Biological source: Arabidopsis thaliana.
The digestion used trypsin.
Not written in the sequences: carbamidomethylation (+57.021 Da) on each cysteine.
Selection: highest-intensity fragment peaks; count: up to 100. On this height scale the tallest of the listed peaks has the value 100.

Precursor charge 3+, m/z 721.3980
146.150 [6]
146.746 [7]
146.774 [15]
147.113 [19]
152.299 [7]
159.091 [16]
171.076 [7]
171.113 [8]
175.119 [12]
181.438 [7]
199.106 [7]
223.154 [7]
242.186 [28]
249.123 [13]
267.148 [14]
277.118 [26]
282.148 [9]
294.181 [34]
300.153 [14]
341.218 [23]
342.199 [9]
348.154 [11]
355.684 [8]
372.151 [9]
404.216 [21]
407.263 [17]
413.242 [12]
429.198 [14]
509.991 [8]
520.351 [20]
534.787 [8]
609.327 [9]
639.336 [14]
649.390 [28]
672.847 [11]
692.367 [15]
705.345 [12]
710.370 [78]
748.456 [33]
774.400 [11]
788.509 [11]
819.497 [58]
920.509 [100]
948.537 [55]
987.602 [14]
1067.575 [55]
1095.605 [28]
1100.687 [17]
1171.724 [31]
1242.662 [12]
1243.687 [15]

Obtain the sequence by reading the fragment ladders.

The precursor ion (m/z 721.3980, charge 3+) has a neutral mass of 2161.172 Da.

Reading the y ions from the C-terminus, with water plus a proton (19.018) as the start:
y1 147.113: +128.095 = K
y2 294.181: +147.068 = F
y3 407.263: +113.082 = L/I
y4 520.351: +113.088 = L/I
y5 649.390: +129.039 = E
y6 748.456: +99.066 = V
y7 819.497: +71.041 = A
y8 948.537: +129.040 = E
y9 1095.605: +147.068 = F
y10 1242.662: +147.057 = F
Last y ion to MH+: 919.52 = unidentified residues

b ions, from the N-terminus, starting at a proton (1.007):
b2 199.106: +198.099 = a gap consistent with P + T
b3 300.153: +101.047 = T
b(n) 639.336: +339.183 = unidentified residues
b(n) 710.370: +71.034 = A
b(n) 920.509: +210.139 = a gap consistent with L/I + P
b(n) 1067.575: +147.066 = F

Together the steps give <gap 198.099>T<gap 339.183>A<gap 210.139>FFEAVELLFK, with each open stretch written as its mass. Leu and Ile weigh the same, so both are written L.

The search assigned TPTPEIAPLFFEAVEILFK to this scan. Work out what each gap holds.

The gap of 198.099 is TP, calculated 198.100.
The gap of 339.183 is PEI, calculated 339.179.
The gap of 210.139 is PL, calculated 210.137.
The whole peptide comes to 2161.171 Da, against 2161.172 measured.

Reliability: firm
What each peak is: 147.113 y1+, 171.113 a2+, 199.106 b2+, 249.123 internal FE-CO, 277.118 internal FE, 282.148 b3-H2O+, 294.181 y2+, 300.153 b3+, 342.199 internal VEI, 348.154 internal FEA, 407.263 y3+, 413.242 internal AVEI, 429.198 internal EAVE, 520.351 y4+, 609.327 internal PTPEIA, 639.336 b6+, 649.390 y5+, 692.367 b7-H2O+, 710.370 b7+, 748.456 y6+, 819.497 y7+, 920.509 b9+, 948.537 y8+, 1067.575 b10+, 1095.605 y9+, 1242.662 y10+